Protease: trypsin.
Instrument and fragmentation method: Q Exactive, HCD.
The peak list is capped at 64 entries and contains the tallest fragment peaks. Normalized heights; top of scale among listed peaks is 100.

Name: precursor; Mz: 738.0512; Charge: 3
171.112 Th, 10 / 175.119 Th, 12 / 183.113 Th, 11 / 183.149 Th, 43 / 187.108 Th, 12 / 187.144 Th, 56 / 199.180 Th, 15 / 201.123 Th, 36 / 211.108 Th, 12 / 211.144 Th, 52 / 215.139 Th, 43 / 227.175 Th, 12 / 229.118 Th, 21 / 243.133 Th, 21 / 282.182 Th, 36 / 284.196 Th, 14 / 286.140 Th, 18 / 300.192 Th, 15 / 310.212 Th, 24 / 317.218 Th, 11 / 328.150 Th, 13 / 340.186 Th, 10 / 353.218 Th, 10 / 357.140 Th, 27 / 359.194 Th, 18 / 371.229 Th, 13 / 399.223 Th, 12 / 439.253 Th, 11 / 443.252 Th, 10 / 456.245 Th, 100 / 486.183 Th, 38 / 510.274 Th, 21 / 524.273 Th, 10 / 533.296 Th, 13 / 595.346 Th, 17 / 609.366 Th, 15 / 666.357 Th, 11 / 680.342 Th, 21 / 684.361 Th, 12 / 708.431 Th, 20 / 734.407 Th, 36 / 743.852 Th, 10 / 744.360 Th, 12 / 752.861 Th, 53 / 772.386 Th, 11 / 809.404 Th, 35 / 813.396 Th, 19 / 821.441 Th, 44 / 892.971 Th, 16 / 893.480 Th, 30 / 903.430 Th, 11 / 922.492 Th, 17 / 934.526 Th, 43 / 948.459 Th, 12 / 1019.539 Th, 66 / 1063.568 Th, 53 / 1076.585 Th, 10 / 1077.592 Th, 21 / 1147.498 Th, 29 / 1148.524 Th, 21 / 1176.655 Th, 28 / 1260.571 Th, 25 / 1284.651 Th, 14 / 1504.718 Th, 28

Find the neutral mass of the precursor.
M = (m/z − 1.00728) × 3 = 2211.132 Da.

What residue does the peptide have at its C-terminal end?
That is lysine (K).

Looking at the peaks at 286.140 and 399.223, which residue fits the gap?
Spacing 113.083 -> leucine or isoleucine (L/I), residue mass 113.084.

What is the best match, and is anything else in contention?
EVGLPLVPGSDEPLEFSEAVK
P(correct): 99%

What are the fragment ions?
y3 at 317.218 | y5 at 533.296 | y7 at 809.404 | y8 at 922.492 | y9 at 1019.539 | y9^2 at 510.274 | y14 at 1504.718 | y14^2 at 752.861 | b2 at 229.118 | b3 at 286.140 | b4 at 399.223 | b6 at 609.366 | b7 at 708.431 | y3-17 at 300.192 | y14-18^2 at 743.852 | b2-18 at 211.108 | a2 at 201.123 | a4 at 371.229 | int PLV at 310.212 | int EPL at 340.186 | int PGSD at 357.140 | int PGSDE at 486.183 | y14-18^2 M+1 at 744.360
Looks chimeric with: VSLLELSPITFEK/2 at m/z 738.42, with b2 at 187.108 | y4 at 524.273 | y6 at 734.407 | y7 at 821.441 | y8 at 934.526 | y9 at 1063.568 | y10 at 1176.655